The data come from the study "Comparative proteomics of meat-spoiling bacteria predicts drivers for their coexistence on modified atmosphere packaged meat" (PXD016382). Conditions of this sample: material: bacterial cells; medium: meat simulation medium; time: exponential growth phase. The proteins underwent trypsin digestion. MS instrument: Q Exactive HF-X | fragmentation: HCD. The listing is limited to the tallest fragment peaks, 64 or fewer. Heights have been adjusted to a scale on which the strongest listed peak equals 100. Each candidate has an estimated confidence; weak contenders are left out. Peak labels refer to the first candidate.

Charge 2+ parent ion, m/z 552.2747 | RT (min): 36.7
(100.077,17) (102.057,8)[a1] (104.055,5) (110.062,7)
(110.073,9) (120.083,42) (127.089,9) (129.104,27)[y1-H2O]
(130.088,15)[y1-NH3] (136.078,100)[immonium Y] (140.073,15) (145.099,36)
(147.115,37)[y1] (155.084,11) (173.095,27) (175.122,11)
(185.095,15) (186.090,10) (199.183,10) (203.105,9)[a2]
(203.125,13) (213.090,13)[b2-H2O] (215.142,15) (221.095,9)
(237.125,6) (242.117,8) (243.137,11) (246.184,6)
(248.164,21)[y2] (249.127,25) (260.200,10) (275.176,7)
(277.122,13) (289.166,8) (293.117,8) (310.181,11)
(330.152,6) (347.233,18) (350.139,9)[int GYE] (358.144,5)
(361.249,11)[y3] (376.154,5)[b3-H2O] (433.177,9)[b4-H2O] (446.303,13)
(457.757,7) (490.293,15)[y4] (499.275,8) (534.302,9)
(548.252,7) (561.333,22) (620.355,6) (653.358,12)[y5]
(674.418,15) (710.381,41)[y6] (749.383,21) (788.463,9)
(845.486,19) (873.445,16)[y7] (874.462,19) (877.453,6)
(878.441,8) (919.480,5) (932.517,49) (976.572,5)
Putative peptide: ETYGYEITK 99%
Mods: none
Precursor mass error: +15.0 ppm
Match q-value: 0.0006
Protein match: PadR family transcriptional regulator (RAK27_07145, A0AAW9JPP5)
Position in protein: 24-32
Taxon: Carnobacterium maltaromaticum
Apparently also in the isolation window: ATSGNIDVTVK, charge 2, m/z 552.81; its peaks: b2 173.095, y2 246.184, y3 347.233, y4 446.303, y5 561.333, y6 674.418, y7 788.463, y8 845.486, y9 932.517